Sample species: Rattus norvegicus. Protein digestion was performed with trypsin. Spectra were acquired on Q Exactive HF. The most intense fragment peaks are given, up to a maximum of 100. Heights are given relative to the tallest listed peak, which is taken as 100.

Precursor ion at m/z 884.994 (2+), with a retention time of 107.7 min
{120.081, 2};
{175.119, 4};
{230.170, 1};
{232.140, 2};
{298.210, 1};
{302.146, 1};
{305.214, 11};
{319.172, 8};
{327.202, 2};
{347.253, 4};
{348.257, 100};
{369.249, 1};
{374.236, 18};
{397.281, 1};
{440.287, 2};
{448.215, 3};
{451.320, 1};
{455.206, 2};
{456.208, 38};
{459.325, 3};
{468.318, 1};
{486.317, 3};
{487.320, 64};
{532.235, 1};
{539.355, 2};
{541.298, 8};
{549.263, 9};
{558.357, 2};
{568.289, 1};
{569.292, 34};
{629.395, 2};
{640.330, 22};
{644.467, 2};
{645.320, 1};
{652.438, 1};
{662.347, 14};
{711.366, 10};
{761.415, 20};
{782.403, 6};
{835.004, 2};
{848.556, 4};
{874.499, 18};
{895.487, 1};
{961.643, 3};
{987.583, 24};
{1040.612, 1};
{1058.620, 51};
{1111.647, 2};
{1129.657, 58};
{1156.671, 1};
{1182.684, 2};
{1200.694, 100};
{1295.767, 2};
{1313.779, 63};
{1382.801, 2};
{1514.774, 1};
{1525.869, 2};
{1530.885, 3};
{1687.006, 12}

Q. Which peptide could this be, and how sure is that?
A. [TMTpro]-C[Trioxidation]LAAALIVLTESGR [90%]

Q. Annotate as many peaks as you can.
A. 175.12 is y1 | 232.14 is y2 | 298.21 is internal ALI | 302.15 is y3-NH3 | 305.21 is tag ion | 319.17 is y3 | 327.20 is internal LAAA | 369.25 is internal AALI | 397.28 is internal ALIV | 448.22 is y4 | 456.21 is b1 | 532.24 is y5-NH3 | 541.30 is a2 | 549.26 is y5 | 569.29 is b2 | 640.33 is b3 | 645.32 is y6-NH3 | 662.35 is y6 | 711.37 is b4 | 761.42 is y7 | 782.40 is b5 | 874.50 is y8 | 895.49 is b6 | 987.58 is y9 | 1040.61 is y10-H2O | 1058.62 is y10 | 1111.65 is y11-H2O | 1129.66 is y11 | 1182.68 is y12-H2O | 1200.69 is y12 | 1295.77 is y13-H2O | 1313.78 is y13

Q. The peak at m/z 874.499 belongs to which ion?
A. At m/z 874.499 the ion is y8, which denotes the last 8 residues (IVLTESGR), charge 1+.